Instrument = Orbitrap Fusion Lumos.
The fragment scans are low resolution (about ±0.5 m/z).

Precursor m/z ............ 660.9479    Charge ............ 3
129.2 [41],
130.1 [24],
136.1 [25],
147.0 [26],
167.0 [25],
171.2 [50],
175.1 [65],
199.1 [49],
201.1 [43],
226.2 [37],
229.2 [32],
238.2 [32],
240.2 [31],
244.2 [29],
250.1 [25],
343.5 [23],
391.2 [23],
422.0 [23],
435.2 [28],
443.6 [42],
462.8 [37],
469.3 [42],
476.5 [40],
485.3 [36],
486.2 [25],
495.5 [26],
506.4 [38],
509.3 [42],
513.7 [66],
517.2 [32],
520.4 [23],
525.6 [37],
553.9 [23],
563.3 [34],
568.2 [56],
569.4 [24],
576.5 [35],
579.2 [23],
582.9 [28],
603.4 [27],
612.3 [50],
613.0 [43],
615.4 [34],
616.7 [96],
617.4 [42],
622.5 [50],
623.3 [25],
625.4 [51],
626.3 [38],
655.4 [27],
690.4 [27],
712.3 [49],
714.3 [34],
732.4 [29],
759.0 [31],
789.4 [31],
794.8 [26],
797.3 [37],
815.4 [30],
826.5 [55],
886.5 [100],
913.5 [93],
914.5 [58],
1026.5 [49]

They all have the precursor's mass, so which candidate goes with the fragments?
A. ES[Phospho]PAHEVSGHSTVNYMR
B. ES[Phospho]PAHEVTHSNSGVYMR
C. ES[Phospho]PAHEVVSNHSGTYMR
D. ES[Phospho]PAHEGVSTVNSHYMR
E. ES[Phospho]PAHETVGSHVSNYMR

(B)

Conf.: very high
Explained peaks:
136.1,immonium Y
175.1,y1
199.1,b2-H3PO4
469.3,y3
576.5,y10++
625.4,y5
655.4,parent-H2O+++
690.4,y12++
712.3,y6
732.4,b7-H3PO4
759.0,y13++
789.4,b15-H3PO4++
794.8,y14++
826.5,y7
913.5,y8
914.5,y8 isotope